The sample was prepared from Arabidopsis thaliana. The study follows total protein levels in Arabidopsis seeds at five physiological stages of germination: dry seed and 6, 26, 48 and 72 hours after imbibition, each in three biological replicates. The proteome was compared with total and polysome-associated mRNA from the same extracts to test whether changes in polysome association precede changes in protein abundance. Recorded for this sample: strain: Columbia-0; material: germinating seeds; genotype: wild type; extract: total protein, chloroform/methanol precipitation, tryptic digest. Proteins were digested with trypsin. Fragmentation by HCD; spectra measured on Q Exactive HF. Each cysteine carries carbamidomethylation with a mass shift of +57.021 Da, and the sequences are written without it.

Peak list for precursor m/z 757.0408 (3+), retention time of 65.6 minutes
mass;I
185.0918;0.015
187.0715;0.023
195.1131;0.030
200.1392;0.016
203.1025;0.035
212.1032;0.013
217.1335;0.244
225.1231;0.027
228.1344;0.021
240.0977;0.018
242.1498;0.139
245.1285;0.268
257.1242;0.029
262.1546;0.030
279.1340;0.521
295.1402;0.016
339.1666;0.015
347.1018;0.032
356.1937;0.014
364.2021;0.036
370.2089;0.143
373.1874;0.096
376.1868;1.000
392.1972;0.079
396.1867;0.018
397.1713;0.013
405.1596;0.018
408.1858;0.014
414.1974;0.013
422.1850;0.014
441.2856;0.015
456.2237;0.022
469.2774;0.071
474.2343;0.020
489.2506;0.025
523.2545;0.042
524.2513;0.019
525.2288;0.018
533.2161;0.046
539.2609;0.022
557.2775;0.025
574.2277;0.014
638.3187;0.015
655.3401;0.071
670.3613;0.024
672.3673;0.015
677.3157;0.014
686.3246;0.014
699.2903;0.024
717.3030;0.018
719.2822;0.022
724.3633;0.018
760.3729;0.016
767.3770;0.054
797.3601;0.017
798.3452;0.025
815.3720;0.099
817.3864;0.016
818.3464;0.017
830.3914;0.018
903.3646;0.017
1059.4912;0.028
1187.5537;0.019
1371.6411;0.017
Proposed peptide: IQQVGECPFQTTIPFFPPY (99%)
Modified residues: only the fixed ones
Theoretical neutral mass: 2268.0925 Da
Intensity explained: 86%
Annotation: 279.13: y2 +PY; 376.19: y3 +P; 523.25: y4 +F; 767.38: y6 +PF; 242.15: b2 +IQ; 370.21: b3 +Q; 469.28: b4 +V; 655.34: b6 +GE; 815.37: b7 +C; 1059.49: b9 +PF; 1187.55: b10 +Q; 225.12: b2-17; 638.32: b6-17; 797.36: b7-18; 798.35: b7-17; 1371.64: b12-18; 441.29: a4; 185.09: internal-TT-18; 187.07: internal-GE; 195.11: internal-PP; 200.14: internal-QV-28; 203.10: internal-TT; 217.13: internal-PF-28; 228.13: internal-QV; 245.13: internal-PF; 257.12: internal-QQ; 347.10: internal-GEC; 356.19: internal-QQV; 373.19: internal-PFQ; 392.20: internal-PFF; 405.16: internal-CPF; 414.20: internal-QVGE; 474.23: internal-PFQT; 489.25: internal-PFFP; 533.22: internal-CPFQ